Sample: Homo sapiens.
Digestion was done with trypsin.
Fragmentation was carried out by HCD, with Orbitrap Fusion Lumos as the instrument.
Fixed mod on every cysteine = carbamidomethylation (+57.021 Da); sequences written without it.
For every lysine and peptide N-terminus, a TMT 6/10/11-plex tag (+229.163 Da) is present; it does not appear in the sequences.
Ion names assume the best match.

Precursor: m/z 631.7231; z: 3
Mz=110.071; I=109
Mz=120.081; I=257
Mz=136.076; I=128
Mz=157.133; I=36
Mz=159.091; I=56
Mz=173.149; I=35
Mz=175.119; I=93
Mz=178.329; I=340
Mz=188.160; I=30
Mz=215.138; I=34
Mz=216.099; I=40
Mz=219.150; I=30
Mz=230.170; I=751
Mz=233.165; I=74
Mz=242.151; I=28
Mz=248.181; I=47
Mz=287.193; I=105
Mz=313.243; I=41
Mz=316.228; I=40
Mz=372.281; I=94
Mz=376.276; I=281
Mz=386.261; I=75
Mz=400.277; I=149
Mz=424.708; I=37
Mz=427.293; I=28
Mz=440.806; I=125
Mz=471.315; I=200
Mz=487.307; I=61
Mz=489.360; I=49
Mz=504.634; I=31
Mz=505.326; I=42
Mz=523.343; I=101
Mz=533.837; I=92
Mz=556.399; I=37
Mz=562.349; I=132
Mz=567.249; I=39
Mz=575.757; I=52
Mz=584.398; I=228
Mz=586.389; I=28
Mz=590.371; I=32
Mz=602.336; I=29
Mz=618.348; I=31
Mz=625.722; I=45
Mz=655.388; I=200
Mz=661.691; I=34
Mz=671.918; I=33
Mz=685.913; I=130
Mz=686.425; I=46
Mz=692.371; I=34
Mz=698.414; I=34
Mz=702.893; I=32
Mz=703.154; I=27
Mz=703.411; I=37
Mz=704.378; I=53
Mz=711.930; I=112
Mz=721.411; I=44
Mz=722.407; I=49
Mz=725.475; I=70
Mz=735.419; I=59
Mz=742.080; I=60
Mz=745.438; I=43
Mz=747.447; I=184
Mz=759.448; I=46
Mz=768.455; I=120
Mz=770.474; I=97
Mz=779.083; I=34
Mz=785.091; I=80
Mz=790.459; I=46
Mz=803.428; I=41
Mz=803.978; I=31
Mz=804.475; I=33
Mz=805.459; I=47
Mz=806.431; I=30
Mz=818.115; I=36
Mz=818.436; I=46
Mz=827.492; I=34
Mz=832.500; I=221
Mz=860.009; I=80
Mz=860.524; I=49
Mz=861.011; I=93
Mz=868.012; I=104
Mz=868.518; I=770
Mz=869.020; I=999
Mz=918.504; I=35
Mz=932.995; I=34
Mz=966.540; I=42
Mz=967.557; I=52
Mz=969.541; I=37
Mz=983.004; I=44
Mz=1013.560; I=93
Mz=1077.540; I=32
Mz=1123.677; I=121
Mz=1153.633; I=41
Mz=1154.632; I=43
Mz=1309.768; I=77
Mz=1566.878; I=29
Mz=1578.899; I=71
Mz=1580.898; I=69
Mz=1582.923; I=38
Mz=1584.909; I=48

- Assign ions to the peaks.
  376.276 y1, 523.343 y2, 440.806 y3(2+), 505.326 y4(2+), 533.837 y5(2+), 1123.677 y6, 562.349 y6(2+), 1309.768 y7, 655.388 y7(2+), 711.930 y8(2+), 747.447 y9(2+), 287.193 b1, 400.277 b2, 471.315 b3, 584.398 b4, 770.474 b5, 827.492 b6, 1013.560 b8, 685.913 b9(2+), 759.448 b10(2+), 703.411 y8-NH3(2+), 372.281 a2, 556.399 a4, 625.722 precursor-H2O(3+), 120.081 Imm-F, 159.091 Imm-W, 230.170 whole tag

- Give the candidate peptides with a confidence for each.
  GIALWGGEKFK
How sure: 99%
Other contenders: none in contention